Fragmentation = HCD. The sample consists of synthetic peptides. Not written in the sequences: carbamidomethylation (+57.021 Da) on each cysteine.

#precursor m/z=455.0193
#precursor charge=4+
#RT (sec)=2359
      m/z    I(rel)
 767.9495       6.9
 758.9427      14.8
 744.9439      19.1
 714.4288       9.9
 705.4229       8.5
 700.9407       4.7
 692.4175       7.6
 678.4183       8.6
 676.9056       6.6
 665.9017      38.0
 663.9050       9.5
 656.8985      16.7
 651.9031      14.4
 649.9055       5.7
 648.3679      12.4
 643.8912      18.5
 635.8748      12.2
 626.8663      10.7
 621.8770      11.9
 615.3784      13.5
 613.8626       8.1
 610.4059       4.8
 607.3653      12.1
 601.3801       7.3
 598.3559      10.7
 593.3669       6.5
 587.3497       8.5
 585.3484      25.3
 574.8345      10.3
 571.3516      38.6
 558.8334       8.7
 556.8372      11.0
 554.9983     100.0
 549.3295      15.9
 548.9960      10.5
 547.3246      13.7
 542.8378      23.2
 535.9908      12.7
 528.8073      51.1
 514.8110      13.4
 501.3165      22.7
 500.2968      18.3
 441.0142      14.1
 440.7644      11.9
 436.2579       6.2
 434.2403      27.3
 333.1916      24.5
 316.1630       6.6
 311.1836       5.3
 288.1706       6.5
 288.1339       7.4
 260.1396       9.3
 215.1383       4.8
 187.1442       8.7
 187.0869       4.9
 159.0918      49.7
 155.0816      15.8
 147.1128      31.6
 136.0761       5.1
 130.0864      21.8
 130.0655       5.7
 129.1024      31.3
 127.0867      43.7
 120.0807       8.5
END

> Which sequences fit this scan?
GPGPRPARIPGLTLTWK
Confidence in the match: 99%
Close rivals: none in contention

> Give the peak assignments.
554.9983 is y15+++ | 528.8073 is b11++ | 159.0918 is W immonium | 127.0867 is a2 | 147.1128 is y1 | 129.1024 is y1-H2O | 434.2403 is y3 | 585.3484 is b12++ | 333.1916 is y2 | 130.0864 is y1-NH3 | 500.2968 is b10++ | 155.0816 is b2 | 441.0142 is y16++++ isotope | 547.3246 is y4 | 514.8110 is y9++ | 535.9908 is y14+++ | 648.3679 is y5 | 635.8748 is b13++ | 440.7644 is y16++++ | 626.8663 is b13-H2O++ | 260.1396 is int(TW-CO) | 187.1442 is int(LT-CO) | 587.3497 is y16+++ | 692.4175 is b14++ | 288.1339 is int(TW) | 676.9056 is y12++ | 316.1630 is y2-NH3 | 311.1836 is int(GPR) | 215.1383 is int(LT)